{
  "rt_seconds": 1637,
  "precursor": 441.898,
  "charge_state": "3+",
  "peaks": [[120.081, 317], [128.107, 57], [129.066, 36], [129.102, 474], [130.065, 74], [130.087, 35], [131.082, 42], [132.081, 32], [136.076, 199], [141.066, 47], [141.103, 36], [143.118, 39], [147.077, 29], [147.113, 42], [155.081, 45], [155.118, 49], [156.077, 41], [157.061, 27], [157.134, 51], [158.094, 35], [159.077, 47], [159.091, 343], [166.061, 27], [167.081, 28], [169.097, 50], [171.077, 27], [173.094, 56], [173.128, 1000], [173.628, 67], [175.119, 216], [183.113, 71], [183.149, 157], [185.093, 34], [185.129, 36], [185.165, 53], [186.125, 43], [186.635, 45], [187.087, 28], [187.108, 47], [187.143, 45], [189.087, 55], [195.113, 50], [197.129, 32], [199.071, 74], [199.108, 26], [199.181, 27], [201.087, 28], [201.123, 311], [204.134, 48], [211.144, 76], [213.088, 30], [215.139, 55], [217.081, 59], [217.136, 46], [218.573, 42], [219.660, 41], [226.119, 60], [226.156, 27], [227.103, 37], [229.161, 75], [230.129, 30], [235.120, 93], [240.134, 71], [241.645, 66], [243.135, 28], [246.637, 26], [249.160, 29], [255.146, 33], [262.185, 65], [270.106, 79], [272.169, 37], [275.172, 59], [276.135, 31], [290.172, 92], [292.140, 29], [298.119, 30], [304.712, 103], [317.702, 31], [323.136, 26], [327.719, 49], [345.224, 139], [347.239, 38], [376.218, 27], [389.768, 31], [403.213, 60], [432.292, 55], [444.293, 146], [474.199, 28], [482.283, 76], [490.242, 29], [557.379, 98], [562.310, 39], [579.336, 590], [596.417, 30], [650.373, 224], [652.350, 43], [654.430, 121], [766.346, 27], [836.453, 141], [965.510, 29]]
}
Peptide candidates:
* SLASEWAPHGIR [99%]
Modified residues: none | Measured neutral mass: 1322.672 Da | Order not shown by the fragments: S1-L2, A3-E5, G10-I11
What each peak is: 175.119 y(1)+, 345.224 y(3)+, 482.283 y(4)+, 241.645 y(4)++, 579.336 y(5)+, 290.172 y(5)++, 650.373 y(6)+, 836.453 y(7)+, 201.123 b(2)+, 158.094 y(1)-NH3+, 562.310 y(5)-NH3+, 183.113 b(2)-H2O+, 173.128 a(2)+, 131.082 int AS-CO, 141.066 int AS-H2O, 141.103 int AP-CO, 157.134 int LA-CO, 159.077 int AS, 169.097 int AP, 185.129 int LA, 189.087 int SE-CO, 199.071 int SE-H2O, 217.081 int SE, 235.120 int PH, 292.140 int PHG, 474.199 int ASEW, 159.091 immonium W

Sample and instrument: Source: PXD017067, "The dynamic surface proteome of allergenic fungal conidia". Recorded for this sample: organism: Alternaria alternata; material: resting conidia. The digestion used trypsin. MS used: Q Exactive.